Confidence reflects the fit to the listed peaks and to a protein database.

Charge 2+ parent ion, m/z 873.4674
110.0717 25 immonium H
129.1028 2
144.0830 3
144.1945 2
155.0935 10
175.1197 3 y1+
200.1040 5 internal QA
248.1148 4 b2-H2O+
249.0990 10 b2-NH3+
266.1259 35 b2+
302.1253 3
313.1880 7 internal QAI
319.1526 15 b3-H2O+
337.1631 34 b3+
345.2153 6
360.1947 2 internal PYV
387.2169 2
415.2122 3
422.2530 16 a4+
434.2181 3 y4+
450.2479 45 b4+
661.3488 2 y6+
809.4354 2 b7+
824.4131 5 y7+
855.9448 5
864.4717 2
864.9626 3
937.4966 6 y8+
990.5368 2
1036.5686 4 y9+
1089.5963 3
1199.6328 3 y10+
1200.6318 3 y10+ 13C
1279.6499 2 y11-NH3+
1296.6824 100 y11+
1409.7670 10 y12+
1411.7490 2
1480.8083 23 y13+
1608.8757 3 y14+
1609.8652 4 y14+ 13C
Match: HQAIPYVLYQVGMAR - confident
Modified residues: none; Elemental formula: C80H124N22O20S; Error: +6.8 ppm; Protein match: Outer membrane protein assembly factor BamD (bamD, Q72B03); Residues: 123-137; Residues the ladder does not order: Q10-V11, G12-A14

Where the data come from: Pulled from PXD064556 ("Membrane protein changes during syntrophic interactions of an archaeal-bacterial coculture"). The study covers Nitratidesulfovibrio vulgaris str. Hildenborough and Methanococcus maripaludis S2. Sample details: material: whole cells; medium: CCMA medium, anaerobic, 37 °C; time: stationary phase. The digestion used trypsin. Fragmentation: HCD; instrument: Orbitrap Exploris 480.